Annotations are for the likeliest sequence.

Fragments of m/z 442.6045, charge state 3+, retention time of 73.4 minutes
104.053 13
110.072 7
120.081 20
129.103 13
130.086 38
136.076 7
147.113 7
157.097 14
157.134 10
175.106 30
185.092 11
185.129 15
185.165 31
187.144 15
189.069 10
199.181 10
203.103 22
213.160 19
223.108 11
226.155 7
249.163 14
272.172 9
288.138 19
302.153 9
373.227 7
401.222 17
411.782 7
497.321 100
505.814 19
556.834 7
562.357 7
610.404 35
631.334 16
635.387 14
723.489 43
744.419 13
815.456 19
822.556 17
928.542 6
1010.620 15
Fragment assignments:
272.172 y2
497.321 y4
249.163 y4^2+
610.404 y5
723.489 y6
822.556 y7
411.782 y7^2+
1010.620 y9
505.814 y9^2+
562.357 y10^2+
203.103 b2
185.092 b2-H2O
175.106 a2
185.165 VL-CO internal
189.069 GM internal
213.160 VL internal
226.155 PK internal
288.138 GMV internal
302.153 IGM internal
401.222 IGMV internal
104.053 imm M
Possible peptides:
- TTIGMVLLPKPR (99%)
Molecular formula: C60H108N16O15S | Calculated monoisotopic mass: 1324.7901 Da | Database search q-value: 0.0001 | Taxon: Homo sapiens | Precursor neutral mass: 1324.792 Da

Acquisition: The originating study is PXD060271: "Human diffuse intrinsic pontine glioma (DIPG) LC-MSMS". The sample material stems from Homo sapiens. Recorded for this sample: material: cells; extract: anti-Flag immunoprecipitation. Digestion was done with trypsin. Mass spectrometer Q Exactive HF, fragmentation HCD.